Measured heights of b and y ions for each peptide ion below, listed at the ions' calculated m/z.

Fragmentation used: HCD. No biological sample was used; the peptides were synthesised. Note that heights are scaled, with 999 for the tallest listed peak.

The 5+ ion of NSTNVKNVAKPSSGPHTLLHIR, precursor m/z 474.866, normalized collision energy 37
175.119 557 "y_1+"
202.082 97 "b_2+"
213.135 86 "y_3++"
288.203 260 "y_2+"
303.130 78 "b_3+"
376.742 100 "y_6++"
425.262 436 "y_3+"
438.914 291 "y_12+++"
445.272 128 "y_7++"
493.798 74 "y_8++"
522.309 149 "y_9++"
538.346 392 "y_4+"
565.825 279 "y_10++"
609.341 572 "y_11++"
644.336 106 "b_6+"
649.353 291 "b_19+++"
651.430 349 "y_5+"
657.867 999 "y_12++"
721.915 148 "y_13++"
752.478 505 "y_6+"
889.537 105 "y_7+"
1043.611 65 "y_9+"

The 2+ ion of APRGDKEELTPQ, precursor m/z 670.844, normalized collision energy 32
147.076 112 "y_1+"
244.129 999 "y_2+"
313.174 2 "b_6++"
325.198 11 "b_3+"
345.177 79 "y_3+"
377.696 5 "b_7++"
442.217 23 "b_8++"
497.247 46 "b_5+"
498.759 28 "b_9++"
549.283 76 "b_10++"
597.809 39 "b_11++"
625.342 20 "b_6+"
635.325 4 "y_11++"
754.384 29 "b_7+"
844.441 3 "y_7+"
883.427 81 "b_8+"
996.511 95 "b_9+"
1097.559 334 "b_10+"

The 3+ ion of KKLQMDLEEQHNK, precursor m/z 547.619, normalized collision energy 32
129.102 999 "b_2++"
147.113 189 "y_1+"
199.611 10 "y_3++"
257.197 134 "b_2+"
261.156 479 "y_2+"
263.640 30 "y_4++"
315.194 12 "b_5++"
328.162 74 "y_5++"
370.281 96 "b_3+"
372.707 278 "b_6++"
392.683 101 "y_6++"
398.215 446 "y_3+"
429.249 67 "b_7++"
449.225 328 "y_7++"
493.771 58 "b_8++"
498.340 103 "b_4+"
506.738 64 "y_8++"
526.273 258 "y_4+"
558.292 54 "b_9++"
572.259 113 "y_9++"
622.321 20 "b_10++"
629.380 87 "b_5+"
636.288 66 "y_10++"
655.316 616 "y_5+"
690.851 80 "b_11++"
692.830 297 "y_11++"
744.407 369 "b_6+"
747.872 105 "b_12++"
756.877 559 "y_12++"
784.358 601 "y_6+"
857.491 123 "b_7+"
897.442 237 "y_7+"
986.534 70 "b_8+"
1012.469 192 "y_8+"
1115.577 50 "b_9+"
1143.510 173 "y_9+"
1243.635 40 "b_10+"
1271.568 29 "y_10+"
1384.653 18 "y_11+"

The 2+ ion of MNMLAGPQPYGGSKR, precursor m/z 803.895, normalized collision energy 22
175.119 82 "y_1+"
246.091 252 "b_2+"
377.131 395 "b_3+"
490.215 269 "b_4+"
504.289 70 "y_5+"
559.291 82 "y_11++"
561.252 233 "b_5+"
615.833 76 "y_12++"
618.274 62 "b_6+"
681.353 263 "y_13++"
738.375 58 "y_14++"
764.405 333 "y_7+"
843.385 169 "b_8+"
989.516 488 "y_9+"
1046.538 999 "y_10+"
1117.575 591 "y_11+"
1230.659 70 "y_12+"

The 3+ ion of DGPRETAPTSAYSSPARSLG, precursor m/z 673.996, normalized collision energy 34
173.056 38 "b_2+"
189.123 37 "y_2+"
270.108 38 "b_3+"
300.677 249 "y_6++"
344.193 24 "y_7++"
364.172 81 "b_7++"
412.698 108 "b_8++"
426.210 22 "b_4+"
432.257 44 "y_4+"
463.222 134 "b_9++"
503.294 82 "y_5+"
506.738 96 "b_10++"
542.257 63 "b_11++"
600.346 915 "y_6+"
687.378 515 "y_7+"
727.337 999 "b_7+"
774.410 990 "y_8+"
916.432 58 "b_18++"
925.437 126 "b_9+"
937.474 391 "y_9+"
1008.511 88 "y_10+"
1012.469 84 "b_10+"
1083.506 274 "b_11+"
1095.543 71 "y_11+"

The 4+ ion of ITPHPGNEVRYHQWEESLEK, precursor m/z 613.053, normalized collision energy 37
147.113 999 "y_1+"
215.139 557 "b_2+"
276.155 340 "y_2+"
389.239 155 "y_3+"
476.271 341 "y_4+"
535.267 182 "y_12+++"
551.294 86 "b_10++"
605.314 418 "y_5+"
667.654 407 "y_16+++"
701.355 174 "b_12++"
734.357 449 "y_6+"
802.397 99 "y_12++"
858.424 77 "b_14++"
920.436 340 "y_7+"
923.940 103 "y_14++"
952.450 433 "y_15++"
987.466 109 "b_16++"
1000.977 739 "y_16++"

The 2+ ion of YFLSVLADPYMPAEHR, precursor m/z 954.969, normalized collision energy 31
175.119 51 "y_1+"
311.139 194 "b_2+"
312.178 79 "y_2+"
424.223 65 "b_3+"
500.737 23 "y_8++"
511.255 31 "b_4+"
609.310 159 "y_5+"
610.324 20 "b_5+"
740.351 29 "y_6+"
903.414 23 "y_7+"
1000.467 999 "y_8+"
1115.494 167 "y_9+"
1186.531 203 "y_10+"
1299.615 249 "y_11+"
1398.683 56 "y_12+"
1485.715 68 "y_13+"
1598.800 23 "y_14+"

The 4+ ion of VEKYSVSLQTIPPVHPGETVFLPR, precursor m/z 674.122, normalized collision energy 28
175.119 33 "y_1+"
229.118 51 "b_2+"
272.172 14 "y_2+"
397.208 19 "b_7++"
431.245 44 "y_7++"
482.602 57 "y_13+++"
508.282 24 "y_9++"
517.779 32 "b_9++"
568.303 37 "b_10++"
607.309 30 "b_5+"
706.377 18 "b_6+"
723.399 999 "y_13++"
770.411 31 "b_21+++"
779.941 60 "y_14++"
793.409 50 "b_7+"
830.464 70 "y_15++"
840.456 34 "b_23+++"
894.494 25 "y_16++"
906.493 41 "b_8+"
1015.557 51 "y_9+"

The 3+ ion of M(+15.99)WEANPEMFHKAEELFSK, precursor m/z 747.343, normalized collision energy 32
147.113 792 "y_1+"
234.145 713 "y_2+"
334.122 596 "b_2+"
381.213 353 "y_3+"
463.165 448 "b_3+"
494.297 166 "y_4+"
534.202 114 "b_4+"
544.790 199 "y_9++"
618.325 82 "y_10++"
623.340 161 "y_5+"
648.245 93 "b_5+"
683.845 114 "y_11++"
748.366 90 "y_12++"
752.383 140 "y_6+"
796.893 999 "y_13++"
823.420 457 "y_7+"
853.914 282 "y_14++"
889.433 387 "y_15++"
951.515 340 "y_8+"
953.954 420 "y_16++"
1046.994 67 "y_17++"
1088.573 319 "y_9+"
1235.642 344 "y_10+"
1366.682 92 "y_11+"
1592.778 132 "y_13+"

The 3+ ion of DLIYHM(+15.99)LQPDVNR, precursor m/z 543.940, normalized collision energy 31
175.119 50 "y_1+"
229.118 255 "b_2+"
289.162 31 "y_2+"
300.659 155 "y_5++"
342.202 40 "b_3+"
388.230 222 "y_3+"
395.184 9 "b_6++"
451.726 5 "b_7++"
503.257 91 "y_4+"
505.266 4 "b_4+"
515.755 3 "b_8++"
563.277 153 "y_9++"
600.310 999 "y_5+"
642.325 31 "b_5+"
644.809 100 "y_10++"
701.351 96 "y_11++"
728.369 59 "y_6+"
789.360 73 "b_6+"
841.453 67 "y_7+"
902.444 75 "b_7+"
988.488 53 "y_8+"
1030.503 15 "b_8+"
1125.547 5 "y_9+"

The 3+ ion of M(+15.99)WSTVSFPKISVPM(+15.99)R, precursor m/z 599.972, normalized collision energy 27
175.119 40 "y_1+"
334.122 200 "b_2+"
419.207 82 "y_3+"
421.154 56 "b_3+"
472.273 155 "y_8++"
518.276 22 "y_4+"
545.807 49 "y_9++"
589.324 151 "y_10++"
597.305 11 "b_10++"
605.308 155 "y_5+"
621.270 11 "b_5+"
638.858 129 "y_11++"
689.382 313 "y_12++"
718.392 95 "y_6+"
732.898 999 "y_13++"
825.937 176 "y_14++"
846.487 19 "y_7+"
943.539 94 "y_8+"
1177.640 17 "y_10+"

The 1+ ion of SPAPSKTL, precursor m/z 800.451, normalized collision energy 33
185.092 217 "b_2+"
256.129 162 "b_3+"
353.182 79 "b_4+"
361.245 164 "y_3+"
440.214 70 "b_5+"
448.277 78 "y_4+"
545.329 999 "y_5+"
568.309 217 "b_6+"
616.366 172 "y_6+"
669.357 167 "b_7+"
713.419 69 "y_7+"

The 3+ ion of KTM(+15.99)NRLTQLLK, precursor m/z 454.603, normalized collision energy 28
147.113 481 "y_1+"
260.197 119 "y_2+"
324.168 22 "b_5++"
373.281 27 "y_3+"
380.710 13 "b_6++"
431.234 79 "b_7++"
493.311 45 "y_8++"
495.263 478 "b_8++"
501.340 23 "y_4+"
551.805 533 "b_9++"
566.829 193 "y_9++"
602.387 40 "y_5+"
608.348 264 "b_10++"
617.353 999 "y_10++"
715.471 22 "y_6+"
989.520 44 "b_8+"
1102.604 46 "b_9+"